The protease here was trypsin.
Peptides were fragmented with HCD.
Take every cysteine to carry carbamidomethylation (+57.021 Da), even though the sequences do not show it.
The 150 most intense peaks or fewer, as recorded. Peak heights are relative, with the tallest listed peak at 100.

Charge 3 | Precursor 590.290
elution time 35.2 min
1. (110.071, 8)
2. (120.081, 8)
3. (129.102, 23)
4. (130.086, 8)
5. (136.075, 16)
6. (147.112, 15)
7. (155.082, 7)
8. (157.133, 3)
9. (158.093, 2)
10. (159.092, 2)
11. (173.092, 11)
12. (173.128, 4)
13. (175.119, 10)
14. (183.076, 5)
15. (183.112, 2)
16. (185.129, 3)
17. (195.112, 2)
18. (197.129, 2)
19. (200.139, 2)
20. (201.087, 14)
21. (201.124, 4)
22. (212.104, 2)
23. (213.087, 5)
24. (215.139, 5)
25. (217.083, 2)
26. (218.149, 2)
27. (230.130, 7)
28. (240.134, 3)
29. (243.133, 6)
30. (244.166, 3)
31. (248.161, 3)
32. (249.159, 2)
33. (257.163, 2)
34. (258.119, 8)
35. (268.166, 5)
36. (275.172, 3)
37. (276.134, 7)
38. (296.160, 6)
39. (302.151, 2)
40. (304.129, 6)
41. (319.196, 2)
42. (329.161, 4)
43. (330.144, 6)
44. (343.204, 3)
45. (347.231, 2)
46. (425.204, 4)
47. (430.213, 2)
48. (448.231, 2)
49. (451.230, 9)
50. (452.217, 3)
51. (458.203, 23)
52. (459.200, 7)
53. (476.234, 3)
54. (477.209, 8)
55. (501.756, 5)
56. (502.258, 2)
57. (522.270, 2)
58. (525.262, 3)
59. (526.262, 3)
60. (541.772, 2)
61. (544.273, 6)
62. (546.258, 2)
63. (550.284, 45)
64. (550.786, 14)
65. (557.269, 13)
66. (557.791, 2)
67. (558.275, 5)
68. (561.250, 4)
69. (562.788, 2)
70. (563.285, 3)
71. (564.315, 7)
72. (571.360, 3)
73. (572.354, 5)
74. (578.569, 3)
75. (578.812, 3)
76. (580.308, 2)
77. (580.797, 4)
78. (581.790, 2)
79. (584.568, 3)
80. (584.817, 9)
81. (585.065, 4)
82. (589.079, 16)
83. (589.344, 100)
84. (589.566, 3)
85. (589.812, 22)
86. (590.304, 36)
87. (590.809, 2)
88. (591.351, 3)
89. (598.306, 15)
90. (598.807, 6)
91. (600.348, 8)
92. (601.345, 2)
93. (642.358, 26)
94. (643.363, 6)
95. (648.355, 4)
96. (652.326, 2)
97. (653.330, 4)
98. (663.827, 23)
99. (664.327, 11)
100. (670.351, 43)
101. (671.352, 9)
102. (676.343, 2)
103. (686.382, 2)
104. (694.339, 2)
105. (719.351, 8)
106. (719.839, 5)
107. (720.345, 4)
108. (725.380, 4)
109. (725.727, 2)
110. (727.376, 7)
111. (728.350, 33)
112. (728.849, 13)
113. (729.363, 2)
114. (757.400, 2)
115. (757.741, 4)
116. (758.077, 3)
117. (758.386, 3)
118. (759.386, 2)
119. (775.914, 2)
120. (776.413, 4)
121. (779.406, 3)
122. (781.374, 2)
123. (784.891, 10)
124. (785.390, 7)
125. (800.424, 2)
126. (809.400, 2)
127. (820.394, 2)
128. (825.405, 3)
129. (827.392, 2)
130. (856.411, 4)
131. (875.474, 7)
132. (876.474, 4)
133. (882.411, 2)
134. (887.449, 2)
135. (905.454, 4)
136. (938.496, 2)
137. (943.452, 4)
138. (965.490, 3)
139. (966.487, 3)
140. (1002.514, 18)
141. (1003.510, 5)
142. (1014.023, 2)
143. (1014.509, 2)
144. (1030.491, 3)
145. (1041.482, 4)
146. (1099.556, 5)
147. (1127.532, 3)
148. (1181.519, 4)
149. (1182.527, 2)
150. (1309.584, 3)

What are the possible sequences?
EAIEMASRVEQSYQK
Estimated probability: 99%

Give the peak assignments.
| m/z | ion |
|---|---|
| 129.102 | y1-H2O+ |
| 130.086 | y1-NH3+ |
| 136.075 | immonium Y |
| 147.112 | y1+ |
| 173.092 | a2+ |
| 183.076 | b2-H2O+ |
| 201.087 | b2+ |
| 257.163 | y2-H2O+ |
| 275.172 | y2+ |
| 296.160 | b3-H2O+ |
| 425.204 | b4-H2O+ |
| 525.262 | y4+ |
| 562.788 | y9++ |
| 563.285 | y9++ 13C |
| 598.306 | y10++ |
| 598.807 | y10++ 13C |
| 653.330 | y5+ |
| 663.827 | y11++ |
| 664.327 | y11++ 13C |
| 719.351 | y12-H2O++ |
| 719.839 | y12-NH3++ |
| 720.345 | y12-NH3++ 13C |
| 728.350 | y12++ |
| 728.849 | y12++ 13C |
| 784.891 | y13++ |
| 785.390 | y13++ 13C |
Probably co-isolated: DREVGIPPEQSLETAK (3+, m/z 590.31): y2+ 218.149, y3+ 319.196, b5+ 557.269, y6+ 648.355, b6+ 670.351, y7+ 776.413, y8+ 905.454, y9+ 1002.514, y10+ 1099.556